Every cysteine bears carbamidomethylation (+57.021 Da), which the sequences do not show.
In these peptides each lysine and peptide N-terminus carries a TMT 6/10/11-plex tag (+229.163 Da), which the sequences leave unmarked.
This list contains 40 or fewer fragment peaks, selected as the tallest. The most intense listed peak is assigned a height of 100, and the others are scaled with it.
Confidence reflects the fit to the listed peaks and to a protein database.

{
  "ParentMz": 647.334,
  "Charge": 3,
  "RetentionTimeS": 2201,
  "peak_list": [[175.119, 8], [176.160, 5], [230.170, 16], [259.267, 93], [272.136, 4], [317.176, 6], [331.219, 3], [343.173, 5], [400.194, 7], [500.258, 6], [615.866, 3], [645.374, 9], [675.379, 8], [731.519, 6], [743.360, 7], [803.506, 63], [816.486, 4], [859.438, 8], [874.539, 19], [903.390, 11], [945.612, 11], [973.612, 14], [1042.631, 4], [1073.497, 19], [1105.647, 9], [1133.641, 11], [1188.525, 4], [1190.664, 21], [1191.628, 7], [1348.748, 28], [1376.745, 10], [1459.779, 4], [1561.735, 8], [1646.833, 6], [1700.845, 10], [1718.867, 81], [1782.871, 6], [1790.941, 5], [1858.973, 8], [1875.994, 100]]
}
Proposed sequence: TKDAVCGWM[Oxidation]QNR [very strong]
Modified residues: oxidation on M9 | Molecular formula: C76[13C]8H136N22[15N]2O24S2 | Calculated monoisotopic mass: 1938.9810 Da | Intensity explained: 42% | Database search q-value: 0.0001 | From protein: Cystathionine beta-lyase PatB (patB, Q08432) | Stretches of unproven order: K2-D3, M9-N11
Peak assignments:
y1+: 175.119
b1+: 331.219
b3+: 803.506
b4+: 874.539
b5+: 973.612
b6+: 1133.641
b7+: 1190.664
b8+: 1376.745
y2-NH3+: 272.136
y3-NH3+: 400.194
y4-CH4SO+: 500.258
y6-CH4SO+: 743.360
y7-CH4SO+: 903.390
y9-CH4SO+: 1073.497
y10-CH4SO+: 1188.525
b9-CH4SO+: 1459.779
a5+: 945.612
a6+: 1105.647
a8+: 1348.748
whole tag: 230.170

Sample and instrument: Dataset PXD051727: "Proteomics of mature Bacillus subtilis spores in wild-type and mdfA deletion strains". Taxonomy: Bacillus subtilis PY79. The sample: strain: PY79; material: mature spores; extract: high pH reversed-phase peptide fraction; fraction: 6. Cleavage enzyme: trypsin. These spectra were measured on Orbitrap Fusion.